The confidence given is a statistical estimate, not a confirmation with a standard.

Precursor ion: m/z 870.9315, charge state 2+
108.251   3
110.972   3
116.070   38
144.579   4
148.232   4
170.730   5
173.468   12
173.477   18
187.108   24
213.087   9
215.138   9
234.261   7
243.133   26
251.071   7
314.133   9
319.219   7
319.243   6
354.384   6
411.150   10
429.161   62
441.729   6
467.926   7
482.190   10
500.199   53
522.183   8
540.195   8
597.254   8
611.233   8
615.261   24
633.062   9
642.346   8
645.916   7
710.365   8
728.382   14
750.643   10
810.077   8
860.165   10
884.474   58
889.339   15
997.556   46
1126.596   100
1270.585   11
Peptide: LEIDKEGVIEPDTDAP
Match confidence: highly likely
Theoretical neutral mass: 1739.8465 Da | Error: +1.1 ppm | Intensity explained: 70% | Cleavages seen: 7 of 15 | Order not fixed by the main ion series: L1-E2, I3-E6, G7-V8, P11-D14
Peak annotations:
y1	116.070
y2	187.108
internal PD	213.087
a2	215.138
b2	243.133
internal PDT	314.133
internal PDTD	429.161
y5-H2O	500.199
y6-H2O	597.254
y6	615.261
b6-H2O	710.365
b6	728.382
b8	884.474
b9	997.556
b10	1126.596

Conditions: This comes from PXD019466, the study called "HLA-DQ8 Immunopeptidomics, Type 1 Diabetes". The specimen is from Homo sapiens. Peptides presented by HLA-DQ8 were immunopurified from one EBV-transformed B lymphoblastoid cell line to identify linear, spliced and modified peptides. The design is a single sample split into HPLC fractions, with no comparison between conditions. The spectra come from peptides that were not subjected to protease digestion. The spectra were recorded on Orbitrap Fusion.